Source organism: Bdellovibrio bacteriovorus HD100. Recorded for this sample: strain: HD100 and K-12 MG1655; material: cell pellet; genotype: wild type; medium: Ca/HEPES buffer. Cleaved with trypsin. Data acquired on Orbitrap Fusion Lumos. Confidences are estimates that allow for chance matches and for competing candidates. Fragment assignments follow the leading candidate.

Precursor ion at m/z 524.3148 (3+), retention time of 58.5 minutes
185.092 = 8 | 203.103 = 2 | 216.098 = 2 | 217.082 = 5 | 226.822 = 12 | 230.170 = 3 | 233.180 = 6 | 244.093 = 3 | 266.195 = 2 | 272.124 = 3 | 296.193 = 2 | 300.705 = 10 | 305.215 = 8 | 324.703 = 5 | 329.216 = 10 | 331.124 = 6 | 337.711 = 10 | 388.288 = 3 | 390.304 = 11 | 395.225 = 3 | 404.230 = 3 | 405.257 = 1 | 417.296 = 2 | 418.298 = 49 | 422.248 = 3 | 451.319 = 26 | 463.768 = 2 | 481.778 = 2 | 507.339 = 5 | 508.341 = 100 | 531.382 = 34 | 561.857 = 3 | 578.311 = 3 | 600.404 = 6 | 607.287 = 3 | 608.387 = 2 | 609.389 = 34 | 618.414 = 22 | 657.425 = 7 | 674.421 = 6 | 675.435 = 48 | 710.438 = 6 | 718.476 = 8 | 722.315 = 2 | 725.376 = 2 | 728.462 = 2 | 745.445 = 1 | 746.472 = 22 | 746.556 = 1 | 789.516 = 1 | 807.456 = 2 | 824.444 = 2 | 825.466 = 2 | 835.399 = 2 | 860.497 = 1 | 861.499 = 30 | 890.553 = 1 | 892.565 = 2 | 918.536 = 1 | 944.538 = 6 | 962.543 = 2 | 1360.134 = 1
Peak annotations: y1 +K[TMTpro] 451.319 | y2 +G 508.341 | y3 +T 609.389 | y4 +T 710.438 | y5 +D 825.466 | b1 +[TMTpro]-I 418.298 | b2 +L 531.382 | b3 +S 618.414 | b4 +G 675.435 | b5 +A 746.472 | b6 +D 861.499 | b7 +T 962.543 | y3-18^2 296.193 | y5-18 807.456 | y5-18^2 404.230 | b3-18 600.404 | b4-18 657.425 | b5-18 728.462 | b7-18 944.538 | a1 390.304 | a5 718.476 | int. TT-18 185.092 | int. TT 203.103 | int. SGA 216.098 | int. DT 217.082 | int. GAD 244.093 | int. SGAD 331.124 | tag ion 305.215
Best match: [TMTpro]-ILSGADTTGK[TMTpro], probability 99%
Elemental formula: C56[13C]14H121N13[15N]4O22
Theoretical neutral mass: 1569.9223 Da
Error: +0.2 ppm
Explained intensity: 80%
Protein match: Type II secretion system protein GspG C-terminal domain-containing protein (Bd0224, Q6MR74)
Location: 134-143
Species: Bdellovibrio bacteriovorus